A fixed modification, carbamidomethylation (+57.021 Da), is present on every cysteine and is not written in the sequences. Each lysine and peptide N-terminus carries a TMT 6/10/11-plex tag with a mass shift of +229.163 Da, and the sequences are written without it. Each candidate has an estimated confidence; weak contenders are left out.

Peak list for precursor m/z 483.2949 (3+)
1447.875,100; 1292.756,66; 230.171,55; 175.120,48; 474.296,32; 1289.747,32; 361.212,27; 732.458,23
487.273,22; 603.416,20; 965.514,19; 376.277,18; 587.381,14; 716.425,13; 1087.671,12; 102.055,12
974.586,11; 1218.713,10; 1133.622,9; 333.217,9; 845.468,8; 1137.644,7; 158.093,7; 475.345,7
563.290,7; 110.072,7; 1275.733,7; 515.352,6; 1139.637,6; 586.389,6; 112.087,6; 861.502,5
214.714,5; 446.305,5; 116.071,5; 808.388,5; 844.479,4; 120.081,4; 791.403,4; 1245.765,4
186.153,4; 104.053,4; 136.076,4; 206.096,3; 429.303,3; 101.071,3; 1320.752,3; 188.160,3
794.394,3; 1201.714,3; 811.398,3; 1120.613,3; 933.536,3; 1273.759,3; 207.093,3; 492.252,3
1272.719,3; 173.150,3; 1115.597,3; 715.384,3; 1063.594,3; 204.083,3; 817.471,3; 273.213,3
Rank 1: MIIEEAKR (low, 50%) / MLLEEAKR (low, 50%)
The sequence fits with Ile and with Leu.
Matched peaks (best match): Imm-E 102.055; Imm-M 104.053; Imm-R-NH3 112.087; y(1)-NH3 158.093; y(1) 175.120; intact tag 230.171; a(1) 333.217; b(1) 361.212; a(2) 446.305; b(2) 474.296; y(2)-NH3 515.352; y(3)-NH3 586.389; b(3) 587.381; y(3) 603.416; b(4) 716.425; y(4) 732.458; a(5) 817.471; y(5)-NH3 844.479; b(5) 845.468; y(5) 861.502; y(6) 974.586; y(7) 1087.671; a(7) 1245.765; b(7) 1273.759; parent 1447.875

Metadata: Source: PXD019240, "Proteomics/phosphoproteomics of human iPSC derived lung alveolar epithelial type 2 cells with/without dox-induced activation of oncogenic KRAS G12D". The sample is from Homo sapiens. Recorded for this sample: strain: iPSC line with NKX2-1 GFP and SFTPC tdTomato reporters; material: iPSC-derived alveolar epithelial type 2 cells; genotype: doxycycline-inducible KRAS G12D in AAVS1; extract: whole proteome; tmt mix: doxycycline vs vehicle. Proteins were cut into peptides with trypsin. MS instrument: Q Exactive HF-X. These are deconvoluted peaks, so an ion of higher charge, the precursor included, can appear at its 1+ m/z.